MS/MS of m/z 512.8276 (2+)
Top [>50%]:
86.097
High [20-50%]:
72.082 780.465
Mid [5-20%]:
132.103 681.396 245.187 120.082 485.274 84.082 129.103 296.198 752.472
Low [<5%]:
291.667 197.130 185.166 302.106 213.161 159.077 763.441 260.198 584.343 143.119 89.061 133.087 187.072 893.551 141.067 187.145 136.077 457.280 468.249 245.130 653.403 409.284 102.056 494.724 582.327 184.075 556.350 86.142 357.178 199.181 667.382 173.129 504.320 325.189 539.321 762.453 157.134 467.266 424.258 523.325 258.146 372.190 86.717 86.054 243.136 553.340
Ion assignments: imm(L/I) = 86.097; imm(V) = 72.082; b7 = 780.465; y1 = 132.103; b6 = 681.396; y2 = 245.187; b4 = 485.274; imm(K-NH3) = 84.082; int. PVV = 296.198; a7 = 752.472; b5^2 = 291.667; int. PV = 197.130; int. VI-CO = 185.166; int. VI = 213.161; b7-NH3 = 763.441; b8 = 893.551; a4 = 457.280; b4-NH3 = 468.249; a6 = 653.403; int. LPVV = 409.284; imm(E) = 102.056; b5 = 582.327; int. ENL = 357.178; int. NLP = 325.189; b7-H2O = 762.453; b4-H2O = 467.266; int. NLPV = 424.258; b2 = 258.146; b3 = 372.190
Sequence: KENLPVVIL, 99%
Elemental formula: C48H85N11O13
Mass error: +7.6 ppm
Cleavages seen: 7 of 8
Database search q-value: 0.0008
Protein: UDP-glucose:glycoprotein glucosyltransferase 2 (UGGT2, Q9NYU1)
Protein positions: 178-186
Organism: Homo sapiens
Measured neutral mass: 1023.641 Da
Order not fixed by the main ion series: K1-E2

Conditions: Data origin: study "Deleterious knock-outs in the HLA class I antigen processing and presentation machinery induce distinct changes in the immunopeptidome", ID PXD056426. The sample is from Homo sapiens. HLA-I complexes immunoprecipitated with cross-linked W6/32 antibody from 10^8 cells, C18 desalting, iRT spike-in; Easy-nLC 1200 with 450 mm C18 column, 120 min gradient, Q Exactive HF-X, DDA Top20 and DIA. Experimental condition: strain: HAP1; material: cultured cells; extract: HLA class I immunopeptides (W6/32 immunoprecipitation). No digest: the peptides were measured without adding a protease. Fragmentation technique: HCD.